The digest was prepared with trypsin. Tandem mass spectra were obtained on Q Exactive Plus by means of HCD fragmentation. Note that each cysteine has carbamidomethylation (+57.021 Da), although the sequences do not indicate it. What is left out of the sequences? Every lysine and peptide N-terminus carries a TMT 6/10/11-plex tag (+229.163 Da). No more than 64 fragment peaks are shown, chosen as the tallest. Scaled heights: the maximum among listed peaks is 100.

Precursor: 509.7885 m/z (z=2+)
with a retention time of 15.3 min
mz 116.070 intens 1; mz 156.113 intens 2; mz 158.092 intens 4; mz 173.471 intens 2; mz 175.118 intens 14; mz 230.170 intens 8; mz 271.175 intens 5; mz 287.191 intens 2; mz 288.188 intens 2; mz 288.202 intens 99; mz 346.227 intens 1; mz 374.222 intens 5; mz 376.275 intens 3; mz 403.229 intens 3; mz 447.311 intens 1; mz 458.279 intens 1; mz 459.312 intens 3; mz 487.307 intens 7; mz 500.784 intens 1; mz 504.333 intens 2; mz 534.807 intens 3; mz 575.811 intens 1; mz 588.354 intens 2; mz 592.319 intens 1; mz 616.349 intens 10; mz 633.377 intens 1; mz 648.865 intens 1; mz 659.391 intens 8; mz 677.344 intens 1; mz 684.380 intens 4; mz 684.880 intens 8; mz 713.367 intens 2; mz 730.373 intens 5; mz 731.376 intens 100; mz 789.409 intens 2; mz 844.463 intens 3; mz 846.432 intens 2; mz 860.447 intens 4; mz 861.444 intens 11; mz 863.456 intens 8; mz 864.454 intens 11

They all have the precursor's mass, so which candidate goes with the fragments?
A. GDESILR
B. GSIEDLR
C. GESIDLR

B, namely GSIEDLR. Matched b and y ions stand at 5 for A, 9 for B and 7 for C.

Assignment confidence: 0.99
Fragment ions: 175.118 y1, 288.202 y2, 403.229 y3, 287.191 b1, 374.222 b2, 487.307 b3, 616.349 b4, 731.376 b5, 844.463 b6, 158.092 y1-NH3, 271.175 y2-NH3, 713.367 b5-H2O, 346.227 a2, 459.312 a3, 588.354 a4, 500.784 parent-H2O++, 230.170 tag ion